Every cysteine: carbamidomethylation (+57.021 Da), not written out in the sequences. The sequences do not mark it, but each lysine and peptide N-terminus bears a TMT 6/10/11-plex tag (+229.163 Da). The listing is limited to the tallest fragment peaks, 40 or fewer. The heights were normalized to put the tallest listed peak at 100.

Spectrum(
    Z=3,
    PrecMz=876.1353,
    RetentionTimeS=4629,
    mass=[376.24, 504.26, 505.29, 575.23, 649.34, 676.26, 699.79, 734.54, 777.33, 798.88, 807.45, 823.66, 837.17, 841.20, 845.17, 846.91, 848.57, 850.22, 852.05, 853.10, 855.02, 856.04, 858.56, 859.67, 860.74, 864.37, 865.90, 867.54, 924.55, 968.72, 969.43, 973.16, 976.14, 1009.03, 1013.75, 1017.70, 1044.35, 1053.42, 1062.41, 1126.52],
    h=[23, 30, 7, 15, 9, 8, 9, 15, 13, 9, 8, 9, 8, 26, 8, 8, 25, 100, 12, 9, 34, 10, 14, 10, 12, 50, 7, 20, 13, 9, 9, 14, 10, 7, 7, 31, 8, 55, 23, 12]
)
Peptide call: SLIAQNIQEATSGCFTTAQK
Match probability: 90%
Modified residues: only the fixed ones
Elemental formula: C107[13C]8H190N28[15N]2O37S
Calculated monoisotopic mass: 2625.3838 Da
Matched intensity: 34%
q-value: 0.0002
Protein match: Regulator of G-protein signaling 2 (Rgs2, O08849)
Protein positions: 156-175
Species: Mus musculus
Measured neutral mass: 2625.384 Da
Residues the ladder does not order: S1-I7, Q8-A10, S12-C14
Ions assigned: y1+ = 376.24 | y2+ = 504.26 | y3+ = 575.23 | y4+ = 676.26 | y5+ = 777.33 | y6+ = 924.55 | b7+ = 969.43 | b10++ = 649.34 | b11++ = 699.79 | b14++ = 852.05 | b16++ = 976.14 | b18++ = 1062.41 | b19++ = 1126.52 | b12-H2O++ = 734.54 | b17-H2O++ = 1017.70 | y2+ 13C = 505.29

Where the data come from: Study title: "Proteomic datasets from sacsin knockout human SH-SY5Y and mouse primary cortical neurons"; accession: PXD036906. Source organism: Mus musculus. enzyme=trypsin. Fragmentation mode: CID. Fragment masses are of low resolution, good to about 0.5 m/z.